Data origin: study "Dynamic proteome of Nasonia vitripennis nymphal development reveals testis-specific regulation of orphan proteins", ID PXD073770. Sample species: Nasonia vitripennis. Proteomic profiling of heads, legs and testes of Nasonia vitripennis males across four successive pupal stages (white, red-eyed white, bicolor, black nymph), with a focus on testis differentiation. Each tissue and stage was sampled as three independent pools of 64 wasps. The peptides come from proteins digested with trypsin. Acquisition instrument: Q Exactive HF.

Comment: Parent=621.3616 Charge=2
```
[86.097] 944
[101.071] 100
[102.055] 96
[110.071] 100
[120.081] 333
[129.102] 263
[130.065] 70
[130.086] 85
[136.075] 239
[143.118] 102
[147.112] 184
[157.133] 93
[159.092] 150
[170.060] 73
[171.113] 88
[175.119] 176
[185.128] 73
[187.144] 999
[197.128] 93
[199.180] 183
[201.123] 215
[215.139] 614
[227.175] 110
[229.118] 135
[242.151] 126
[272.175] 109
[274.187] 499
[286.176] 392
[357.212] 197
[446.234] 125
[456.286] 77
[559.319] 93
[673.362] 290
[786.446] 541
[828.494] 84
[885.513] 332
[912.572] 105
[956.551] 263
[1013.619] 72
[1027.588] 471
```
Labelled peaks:
- 187.144: a2
- 86.097: imm(L/I)
- 215.139: b2
- 786.446: y7
- 274.187: y2
- 1027.588: y10
- 286.176: b3
- 885.513: y8
- 673.362: y6
- 956.551: y9
- 357.212: b4
- 175.119: y1
- 242.151: internal-AAV
- 446.234: y4
- 143.118: internal-AV-CO
- 157.133: internal-LA-CO
- 559.319: y5
- 197.128: b2-H2O
- 171.113: internal-AV
- 456.286: b5
- 185.128: internal-LA
Top candidate: TLAAVLNLGDVR
Certainty: 0.99
Modified residues: none
Elemental formula: C54H96N16O17
Calculated mass: 1240.7139 Da
Mass error: -4.3 ppm
Matched intensity: 71%
Backbone bonds with an ion: 9 of 11
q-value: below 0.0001
Measured neutral mass: 1240.709 Da
Order not fixed by the main ion series: T1-L2, G9-D10